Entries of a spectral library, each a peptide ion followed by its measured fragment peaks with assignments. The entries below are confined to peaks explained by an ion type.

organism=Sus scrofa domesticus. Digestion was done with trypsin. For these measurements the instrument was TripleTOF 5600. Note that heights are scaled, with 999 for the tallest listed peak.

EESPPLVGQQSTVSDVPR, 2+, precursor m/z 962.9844
1482.79|287 (y14+)
1385.75|82 (y13+)
1272.66|266 (y12+)
1255.62|33 (y12-NH3+)
1173.58|999 (y11+)
1156.56|25 (y11-NH3+)
1116.57|93 (y10+)
1099.53|22 (y10-NH3+)
988.51|109 (y9+)
860.46|64 (y8+)
833.95|50 (y16++)
809.41|22 (b8+)
790.43|508 (y15++)
773.42|56 (y7+)
752.39|128 (b7+)
741.90|25 (y14++)
734.37|41 (b7-H2O+)
653.31|46 (b6+)
635.30|34 (b6-H2O+)
573.30|80 (y5+)
522.22|37 (b5-H2O+)
486.26|19 (y4+)
425.17|31 (b4-H2O+)
407.26|44 (PPLV internal)
395.23|34 (SPPL internal)
371.24|122 (y3+)
308.20|53 (PPL internal)
272.17|79 (y2+)
Match confidence: 0.99

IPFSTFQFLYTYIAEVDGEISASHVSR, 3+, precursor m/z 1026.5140
3077.54|109 (precursor+)
1490.74|84 (b12-H2O+)
1456.70|742 (y14+)
1438.69|63 (y14-H2O+)
1385.66|455 (y13+)
1367.65|68 (y13-H2O+)
1345.68|122 (b11+)
1327.67|586 (b11-H2O+)
1256.62|516 (y12+)
1244.63|165 (b10+)
1157.55|999 (y11+)
1139.55|110 (y11-H2O+)
1081.57|429 (b9+)
1042.53|766 (y10+)
1024.51|56 (y10-H2O+)
985.50|112 (y9+)
968.49|550 (b8+)
950.48|91 (b8-H2O+)
940.49|68 (a8+)
856.46|340 (y8+)
821.42|237 (b7+)
743.38|516 (y7+)
708.33|129 (PFSTFQ internal)
693.36|63 (b6+)
656.35|155 (y6+)
585.31|148 (y5+)
498.28|93 (y4+)
361.22|63 (y3+)
262.15|68 (y2+)
136.08|240 (imm(Y))
Match confidence: 0.90
Next best: PIFSTFQFLYTYIAEVDGEISASHVSR (0.10)

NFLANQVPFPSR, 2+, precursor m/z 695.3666
1128.61|341 (y10+)
1015.53|719 (y9+)
944.49|469 (y8+)
830.44|131 (y7+)
787.41|124 (b7+)
770.38|116 (b7-NH3+)
702.39|191 (y6+)
688.34|66 (b6+)
671.32|63 (b6-NH3+)
603.32|999 (y5+)
586.29|62 (y5-NH3+)
446.23|63 (b4+)
375.20|252 (b3+)
359.21|86 (y3+)
342.18|109 (y3-NH3+)
299.17|47 (LAN internal)
262.12|231 (b2+)
234.12|263 (a2+)
228.13|46 (QV internal)
175.12|46 (y1+)
120.08|54 (imm(F))
Match confidence: 0.99